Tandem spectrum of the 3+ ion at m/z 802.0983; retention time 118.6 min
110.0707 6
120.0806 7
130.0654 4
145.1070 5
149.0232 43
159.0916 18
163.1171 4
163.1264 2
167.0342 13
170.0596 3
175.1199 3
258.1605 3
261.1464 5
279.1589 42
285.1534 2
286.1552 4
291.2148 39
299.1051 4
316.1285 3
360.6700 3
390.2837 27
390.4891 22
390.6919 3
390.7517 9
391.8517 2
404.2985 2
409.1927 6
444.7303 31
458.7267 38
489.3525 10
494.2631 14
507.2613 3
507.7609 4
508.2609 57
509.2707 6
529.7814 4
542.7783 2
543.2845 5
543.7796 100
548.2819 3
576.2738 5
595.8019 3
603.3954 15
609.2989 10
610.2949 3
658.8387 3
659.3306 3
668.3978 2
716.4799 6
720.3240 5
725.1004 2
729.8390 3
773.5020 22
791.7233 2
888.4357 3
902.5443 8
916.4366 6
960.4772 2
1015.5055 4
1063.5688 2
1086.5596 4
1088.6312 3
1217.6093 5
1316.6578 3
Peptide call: [iTRAQ4plex]-YMHSGPVVAMVWEGLNVVK[iTRAQ4plex]
Posterior probability: 0.99
PTMs: an iTRAQ 4-plex tag on the N-terminus and an iTRAQ 4-plex tag on K19 | Molecular formula: C105[13C]6H174N26[15N]2O27S2 | Theoretical neutral mass: 2403.2687 Da | Precursor mass error: +1.8 ppm | Measured neutral mass: 2403.273 Da | Order not fixed by the main ion series: Y1-H3, S4-G5
Interpreted peaks: b9^2 = 543.7796; b8^2 = 508.2609; y1 = 291.2148; b7^2 = 458.7267; y2 = 390.2837; y6 = 773.5020; immonium W = 159.0916; y4 = 603.3954; b10^2 = 609.2989; y3 = 489.3525; y7 = 902.5443; b7 = 916.4366; b6^2 = 409.1927; immonium H = 110.0707; y5 = 716.4799; b5 = 720.3240; b10 = 1217.6093; b3 = 576.2738; b8 = 1015.5055; b9 = 1086.5596; internal VW = 286.1552; internal WE = 316.1285; y8 = 1088.6312; b11^2 = 658.8387; b5^2 = 360.6700; a3 = 548.2819; b11 = 1316.6578; internal VW-28 = 258.1605

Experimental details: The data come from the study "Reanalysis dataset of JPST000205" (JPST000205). This one is from Homo sapiens. The enzyme used for digestion was trypsin. MS instrument: LTQ Orbitrap Velos.